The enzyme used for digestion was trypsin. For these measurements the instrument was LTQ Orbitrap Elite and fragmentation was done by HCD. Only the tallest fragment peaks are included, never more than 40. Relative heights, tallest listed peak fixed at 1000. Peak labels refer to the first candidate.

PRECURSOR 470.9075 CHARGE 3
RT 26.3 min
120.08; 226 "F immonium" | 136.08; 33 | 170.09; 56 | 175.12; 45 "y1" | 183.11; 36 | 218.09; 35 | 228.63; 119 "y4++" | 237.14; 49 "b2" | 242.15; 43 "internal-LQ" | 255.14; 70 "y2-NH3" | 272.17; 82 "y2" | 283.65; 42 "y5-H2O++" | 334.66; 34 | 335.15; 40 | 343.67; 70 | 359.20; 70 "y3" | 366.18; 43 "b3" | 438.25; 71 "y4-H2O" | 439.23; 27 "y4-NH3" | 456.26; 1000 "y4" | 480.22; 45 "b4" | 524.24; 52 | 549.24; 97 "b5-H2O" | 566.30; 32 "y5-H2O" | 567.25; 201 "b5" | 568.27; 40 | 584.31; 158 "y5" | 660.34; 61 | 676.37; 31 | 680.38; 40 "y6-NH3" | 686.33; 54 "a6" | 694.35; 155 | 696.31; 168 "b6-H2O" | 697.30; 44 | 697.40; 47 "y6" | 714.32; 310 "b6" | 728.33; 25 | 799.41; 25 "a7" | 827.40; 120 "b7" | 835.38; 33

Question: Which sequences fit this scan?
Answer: VHENSFLQPSPR
Confidence: very high, 99%

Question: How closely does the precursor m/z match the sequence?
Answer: From the calculated m/z, 470.9090, an error of -3.2 ppm follows.